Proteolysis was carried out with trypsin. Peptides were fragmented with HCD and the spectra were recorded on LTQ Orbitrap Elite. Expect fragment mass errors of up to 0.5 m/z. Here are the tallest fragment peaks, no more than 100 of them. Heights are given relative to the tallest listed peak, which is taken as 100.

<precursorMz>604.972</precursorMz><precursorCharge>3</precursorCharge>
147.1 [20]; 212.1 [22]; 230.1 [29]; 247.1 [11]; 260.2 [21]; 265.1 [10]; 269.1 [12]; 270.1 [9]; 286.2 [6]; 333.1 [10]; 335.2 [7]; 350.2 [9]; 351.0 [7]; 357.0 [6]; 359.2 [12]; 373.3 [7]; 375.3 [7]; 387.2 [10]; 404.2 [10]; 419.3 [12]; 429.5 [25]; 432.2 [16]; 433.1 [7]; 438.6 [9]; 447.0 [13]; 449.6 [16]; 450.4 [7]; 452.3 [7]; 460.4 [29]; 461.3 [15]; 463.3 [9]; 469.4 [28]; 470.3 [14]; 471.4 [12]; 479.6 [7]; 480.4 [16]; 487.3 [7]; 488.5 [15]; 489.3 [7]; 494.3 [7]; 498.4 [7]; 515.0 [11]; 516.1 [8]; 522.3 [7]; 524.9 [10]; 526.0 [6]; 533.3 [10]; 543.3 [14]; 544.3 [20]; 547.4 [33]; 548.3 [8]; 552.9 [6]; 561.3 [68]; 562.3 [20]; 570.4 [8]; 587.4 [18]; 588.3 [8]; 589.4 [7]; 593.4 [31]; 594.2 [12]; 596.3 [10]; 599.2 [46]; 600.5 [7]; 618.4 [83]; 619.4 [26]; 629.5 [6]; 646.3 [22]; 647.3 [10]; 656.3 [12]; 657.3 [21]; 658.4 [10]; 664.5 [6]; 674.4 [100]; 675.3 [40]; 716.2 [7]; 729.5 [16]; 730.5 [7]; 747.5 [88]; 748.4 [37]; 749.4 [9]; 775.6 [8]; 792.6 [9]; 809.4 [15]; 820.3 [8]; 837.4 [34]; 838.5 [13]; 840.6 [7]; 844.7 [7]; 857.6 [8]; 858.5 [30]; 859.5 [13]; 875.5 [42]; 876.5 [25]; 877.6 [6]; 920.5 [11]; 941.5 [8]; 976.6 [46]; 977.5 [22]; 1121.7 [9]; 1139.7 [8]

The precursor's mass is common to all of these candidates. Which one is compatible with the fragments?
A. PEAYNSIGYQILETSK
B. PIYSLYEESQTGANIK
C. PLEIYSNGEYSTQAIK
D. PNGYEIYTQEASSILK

Answer: D, PNGYEIYTQEASSILK. Matching b and y ions: 6 for A, 4 for B, 8 for C and 20 for D.

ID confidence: 99%
Explained peaks: 674.4 b6, 747.5 y7, 618.4 y6, 561.3 b5, 976.6 y9, 599.2 precursor-H2O³⁺, 875.5 y8, 675.3 b6+i, 748.4 y7+i, 837.4 b7, 547.4 y5, 858.5 y15²⁺, 460.4 y4, 619.4 y6+i, 876.5 y8+i, 212.1 b2, 977.5 y9+i, 646.3 a6, 260.2 y2, 657.3 b6-NH3, 562.3 b5+i, 147.1 y1, 544.3 b5-NH3, 432.2 b4, 729.5 y7-H2O, 809.4 a7, 543.3 b5-H2O, 838.5 b7+i, 656.3 b6-H2O, 269.1 b3, 920.5 b8-H2O, 524.9 b9-H2O²⁺, 658.4 b6-NH3+i, 404.2 a4, 438.6 y8²⁺, 1139.7 y10, 548.3 y5+i, 857.6 y8-H2O, 570.4 y10²⁺, 373.3 y3